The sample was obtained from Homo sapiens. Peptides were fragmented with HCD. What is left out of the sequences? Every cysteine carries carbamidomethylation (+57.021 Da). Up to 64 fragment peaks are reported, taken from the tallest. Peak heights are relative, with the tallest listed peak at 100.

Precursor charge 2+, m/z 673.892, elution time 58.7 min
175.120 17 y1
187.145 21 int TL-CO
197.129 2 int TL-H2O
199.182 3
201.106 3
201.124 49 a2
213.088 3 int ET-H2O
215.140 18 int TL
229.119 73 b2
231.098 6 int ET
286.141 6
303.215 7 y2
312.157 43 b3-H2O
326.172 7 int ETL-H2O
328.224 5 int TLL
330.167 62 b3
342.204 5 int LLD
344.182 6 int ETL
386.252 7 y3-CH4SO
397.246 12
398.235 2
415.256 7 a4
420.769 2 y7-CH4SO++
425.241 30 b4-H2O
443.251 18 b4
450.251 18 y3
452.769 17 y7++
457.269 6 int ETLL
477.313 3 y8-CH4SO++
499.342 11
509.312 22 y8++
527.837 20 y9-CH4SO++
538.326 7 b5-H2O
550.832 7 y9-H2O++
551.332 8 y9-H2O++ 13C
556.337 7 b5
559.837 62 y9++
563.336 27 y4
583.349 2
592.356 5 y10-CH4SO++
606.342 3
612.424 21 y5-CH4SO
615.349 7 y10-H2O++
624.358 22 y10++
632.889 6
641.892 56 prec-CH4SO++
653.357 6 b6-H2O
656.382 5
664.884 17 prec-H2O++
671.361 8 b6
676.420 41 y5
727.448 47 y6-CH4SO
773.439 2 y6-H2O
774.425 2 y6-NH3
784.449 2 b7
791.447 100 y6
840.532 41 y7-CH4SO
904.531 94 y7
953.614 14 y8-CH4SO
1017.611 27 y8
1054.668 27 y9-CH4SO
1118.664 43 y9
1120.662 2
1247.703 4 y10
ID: VETLLDLIM[+15.9949]KR - very strong
PTMs: oxidation on M9
Theoretical neutral mass: 1345.7639 Da
Bond coverage: 10 of 10
Protein match: Ras-related protein Rab-27B (RAB27B, O00194)
Position in protein: 174-184
Protein's organism: Homo sapiens
Observed mass: 1345.769 Da
Order not fixed by the main ion series: none